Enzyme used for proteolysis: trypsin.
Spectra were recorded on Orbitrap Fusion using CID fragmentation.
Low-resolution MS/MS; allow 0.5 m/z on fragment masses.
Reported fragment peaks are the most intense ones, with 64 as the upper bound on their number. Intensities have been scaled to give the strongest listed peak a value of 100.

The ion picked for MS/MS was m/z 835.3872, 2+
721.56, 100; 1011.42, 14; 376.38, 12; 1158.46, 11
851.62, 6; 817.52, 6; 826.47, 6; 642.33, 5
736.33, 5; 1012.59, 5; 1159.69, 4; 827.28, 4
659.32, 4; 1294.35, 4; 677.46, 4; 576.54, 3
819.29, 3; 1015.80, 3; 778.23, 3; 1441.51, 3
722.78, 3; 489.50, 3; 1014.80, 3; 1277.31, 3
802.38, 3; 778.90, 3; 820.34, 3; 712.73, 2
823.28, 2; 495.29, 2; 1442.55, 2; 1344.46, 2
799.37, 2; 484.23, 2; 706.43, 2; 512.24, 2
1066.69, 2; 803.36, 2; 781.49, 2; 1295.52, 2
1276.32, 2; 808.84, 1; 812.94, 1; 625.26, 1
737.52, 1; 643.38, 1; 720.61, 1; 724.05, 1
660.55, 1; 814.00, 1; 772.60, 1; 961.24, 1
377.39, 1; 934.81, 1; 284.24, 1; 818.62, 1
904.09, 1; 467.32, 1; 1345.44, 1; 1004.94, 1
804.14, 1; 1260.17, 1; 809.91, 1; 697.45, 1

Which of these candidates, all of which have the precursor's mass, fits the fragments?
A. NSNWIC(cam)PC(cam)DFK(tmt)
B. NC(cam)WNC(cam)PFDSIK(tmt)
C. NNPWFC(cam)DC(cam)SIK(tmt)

C = NNPWFC(cam)DC(cam)SIK(tmt). The b and y ions that match come to 4 for A, 5 for B and 16 for C.

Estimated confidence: very strong, 99%
Annotated peaks: y1+ (376.38); y2+ (489.50); y3+ (576.54); y4+ (736.33); y5+ (851.62); y6+ (1011.42); y7+ (1158.46); y8+ (1344.46); y9+ (1441.51); y9++ (721.56); b4+ (512.24); b5+ (659.32); b6+ (819.29); b10+ (1294.35); b4-NH3+ (495.29); b5-NH3+ (642.33); b6-NH3+ (802.38); b10-NH3+ (1277.31); a4+ (484.23); precursor-H2O++ (826.47); y1+ iso1 (377.39); b5-NH3+ iso1 (643.38); y4+ iso1 (737.52); b6-NH3+ iso1 (803.36); y6+ iso1 (1012.59); b10+ iso1 (1295.52); y8+ iso1 (1345.44); y9+ iso1 (1442.55)